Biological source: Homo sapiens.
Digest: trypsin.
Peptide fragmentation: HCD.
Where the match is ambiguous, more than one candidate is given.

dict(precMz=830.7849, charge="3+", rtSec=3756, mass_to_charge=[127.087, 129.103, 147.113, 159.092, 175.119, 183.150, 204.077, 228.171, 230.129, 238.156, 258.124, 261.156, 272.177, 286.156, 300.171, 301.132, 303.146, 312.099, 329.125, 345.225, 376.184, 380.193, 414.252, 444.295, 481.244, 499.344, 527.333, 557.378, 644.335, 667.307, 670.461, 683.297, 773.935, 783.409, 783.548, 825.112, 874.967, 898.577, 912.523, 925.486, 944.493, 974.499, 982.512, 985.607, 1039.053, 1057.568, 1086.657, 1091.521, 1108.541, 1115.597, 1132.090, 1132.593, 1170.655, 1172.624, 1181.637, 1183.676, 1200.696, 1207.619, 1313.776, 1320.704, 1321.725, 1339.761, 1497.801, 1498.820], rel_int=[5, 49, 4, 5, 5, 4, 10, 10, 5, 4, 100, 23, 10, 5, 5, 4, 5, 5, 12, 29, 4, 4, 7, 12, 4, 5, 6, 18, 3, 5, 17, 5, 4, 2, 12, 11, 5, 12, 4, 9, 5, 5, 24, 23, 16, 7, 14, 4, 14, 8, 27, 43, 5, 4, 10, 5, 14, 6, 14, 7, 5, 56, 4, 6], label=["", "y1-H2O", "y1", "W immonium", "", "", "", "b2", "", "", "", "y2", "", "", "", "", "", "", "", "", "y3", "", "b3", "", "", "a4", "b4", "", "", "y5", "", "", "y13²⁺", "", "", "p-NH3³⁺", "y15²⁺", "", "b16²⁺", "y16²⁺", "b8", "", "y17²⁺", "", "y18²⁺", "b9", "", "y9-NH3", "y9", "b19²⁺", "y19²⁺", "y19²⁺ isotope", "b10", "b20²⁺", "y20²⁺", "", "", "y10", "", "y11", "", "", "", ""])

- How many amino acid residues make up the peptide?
  Number of residues: 21.

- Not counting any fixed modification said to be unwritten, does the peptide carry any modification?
  None to report.

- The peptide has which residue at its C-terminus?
  The residue is lysine (K).

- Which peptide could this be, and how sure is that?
  KVWINTSDIILVGLRDYQDNK [0.99]

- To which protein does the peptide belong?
  Eukaryotic translation initiation factor 1A, Y-chromosomal (EIF1AY, O14602), residues 68 to 88; the same sequence is also encoded elsewhere (other genes: 1).

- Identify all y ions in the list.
  y1, y2, y3, y5, y9, y10, y11, y13, y15, y16, y17, y18, y19 and y20.

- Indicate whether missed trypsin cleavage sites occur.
  Yes, 2: after K1 and R15.